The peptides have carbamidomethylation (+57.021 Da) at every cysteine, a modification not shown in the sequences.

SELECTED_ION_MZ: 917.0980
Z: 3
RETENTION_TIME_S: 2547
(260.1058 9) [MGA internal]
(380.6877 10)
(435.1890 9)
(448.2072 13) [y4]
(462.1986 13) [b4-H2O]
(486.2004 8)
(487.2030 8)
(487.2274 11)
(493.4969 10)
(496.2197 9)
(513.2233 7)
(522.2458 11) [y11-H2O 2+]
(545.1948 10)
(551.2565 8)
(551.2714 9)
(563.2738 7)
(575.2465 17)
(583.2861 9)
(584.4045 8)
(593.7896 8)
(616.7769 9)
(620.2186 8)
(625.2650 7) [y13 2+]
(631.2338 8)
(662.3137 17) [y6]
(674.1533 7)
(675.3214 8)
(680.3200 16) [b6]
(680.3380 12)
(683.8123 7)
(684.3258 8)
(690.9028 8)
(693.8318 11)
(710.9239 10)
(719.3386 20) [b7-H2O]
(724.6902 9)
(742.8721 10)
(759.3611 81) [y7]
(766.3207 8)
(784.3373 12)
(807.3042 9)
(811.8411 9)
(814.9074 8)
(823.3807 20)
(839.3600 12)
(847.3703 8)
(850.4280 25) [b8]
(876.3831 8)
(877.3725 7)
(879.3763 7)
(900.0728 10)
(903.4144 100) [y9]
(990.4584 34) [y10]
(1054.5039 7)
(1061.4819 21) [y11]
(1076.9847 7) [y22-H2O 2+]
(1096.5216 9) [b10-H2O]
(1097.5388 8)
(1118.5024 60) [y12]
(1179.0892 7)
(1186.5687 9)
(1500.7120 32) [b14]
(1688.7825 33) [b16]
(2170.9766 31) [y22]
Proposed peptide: YTNTVTGLTYATDVMGASGSPDVSADR
How sure: 0.90
Could also be: nothing close
Monoisotopic mass: 2748.2549 Da
Bonds covered: 11 of 26
Species: Caulobacter vibrioides
Order not fixed by the main ion series: Y1-V5, G7-L8, T9-V14, G19-S20, D22-V23, S24-R27

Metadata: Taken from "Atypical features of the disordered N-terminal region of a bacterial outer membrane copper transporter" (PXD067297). Sample from Caulobacter vibrioides NA1000. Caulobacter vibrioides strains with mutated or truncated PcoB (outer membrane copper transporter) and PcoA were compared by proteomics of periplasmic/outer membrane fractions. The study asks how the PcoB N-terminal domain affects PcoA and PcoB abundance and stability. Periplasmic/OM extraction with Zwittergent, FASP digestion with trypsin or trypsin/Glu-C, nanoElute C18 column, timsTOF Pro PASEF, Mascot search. The sample: strain: NA1000; medium: PYE. Digested with trypsin. Analysis was carried out on timsTOF Pro.